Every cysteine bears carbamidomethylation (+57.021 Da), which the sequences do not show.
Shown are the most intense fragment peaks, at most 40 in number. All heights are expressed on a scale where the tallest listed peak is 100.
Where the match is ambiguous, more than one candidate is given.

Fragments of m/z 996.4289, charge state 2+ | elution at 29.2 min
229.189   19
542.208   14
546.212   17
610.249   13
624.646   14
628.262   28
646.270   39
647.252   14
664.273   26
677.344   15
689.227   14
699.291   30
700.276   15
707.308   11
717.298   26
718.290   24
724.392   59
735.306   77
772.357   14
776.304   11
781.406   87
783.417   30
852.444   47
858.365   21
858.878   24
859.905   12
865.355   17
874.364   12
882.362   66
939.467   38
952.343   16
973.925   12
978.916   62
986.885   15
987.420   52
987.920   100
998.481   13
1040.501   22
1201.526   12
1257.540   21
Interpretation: EFGDNTAGCTSAGPHFNPL 0.99
Theoretical neutral mass: 1990.8479 Da
Error: -2.4 ppm
Intensity explained: 68%
Bonds covered: 10 of 18
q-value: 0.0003
From protein: Superoxide dismutase [Cu-Zn] (SOD1, P00441)
Organism: Homo sapiens
Cleavage: one end was not made by the enzyme
Matched peaks: 987.920: precursor-NH3++, 781.406: y(7), 735.306: b(7), 882.362: b(17)++, 724.392: y(6), 987.420: precursor-H2O++, 852.444: y(8), 646.270: b(6)-H2O, 939.467: y(9), 717.298: b(7)-H2O, 664.273: b(6), 718.290: b(7)-NH3, 858.878: y(17)++ 13C, 1040.501: y(10), 858.365: y(17)++, 1257.540: y(12), 952.343: b(9), 772.357: y(15)++, 647.252: b(6)-NH3, 707.308: a(7)

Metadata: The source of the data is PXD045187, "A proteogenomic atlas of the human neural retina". Sample source (organism): Homo sapiens. The sample: material: neural retina; clinical group: healthy (no visual impairment). Digestion: chymotrypsin. Measurements were performed with timsTOF Pro 2 as the instrument.